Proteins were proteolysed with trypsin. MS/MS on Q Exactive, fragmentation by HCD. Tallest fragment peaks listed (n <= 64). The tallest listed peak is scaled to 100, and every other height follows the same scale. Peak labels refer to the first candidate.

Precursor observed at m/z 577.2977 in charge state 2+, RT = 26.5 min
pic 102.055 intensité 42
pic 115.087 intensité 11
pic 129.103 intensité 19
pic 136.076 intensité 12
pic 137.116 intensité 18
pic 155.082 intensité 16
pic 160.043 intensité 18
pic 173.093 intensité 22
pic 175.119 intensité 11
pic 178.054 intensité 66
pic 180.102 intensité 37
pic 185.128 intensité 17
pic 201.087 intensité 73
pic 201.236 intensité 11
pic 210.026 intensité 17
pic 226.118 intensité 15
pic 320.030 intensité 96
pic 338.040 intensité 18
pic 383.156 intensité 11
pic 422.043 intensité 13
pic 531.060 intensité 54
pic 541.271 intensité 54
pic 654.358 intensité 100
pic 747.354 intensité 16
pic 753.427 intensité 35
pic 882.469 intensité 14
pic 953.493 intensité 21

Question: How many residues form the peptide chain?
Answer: 10 residues in total.

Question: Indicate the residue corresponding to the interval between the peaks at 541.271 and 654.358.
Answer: A residue mass of 113.084, that of leucine or isoleucine (L/I), matches the observed gap of 113.087.

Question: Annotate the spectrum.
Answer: 102.055 [a1] | 173.093 [a2] | 185.128 [y1] | 201.087 [b2] | 383.156 [b4-18] | 541.271 [y4] | 654.358 [y5] | 753.427 [y6] | 882.469 [y7]

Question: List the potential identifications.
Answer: {"EAAEVLQNNR[+10.0083]": "very strong"}

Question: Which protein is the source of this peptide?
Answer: NEDD8-conjugating enzyme Ubc12 (UBE2M, P61081, Homo sapiens), residues 148 to 157.

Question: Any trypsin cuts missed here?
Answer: Zero missed sites.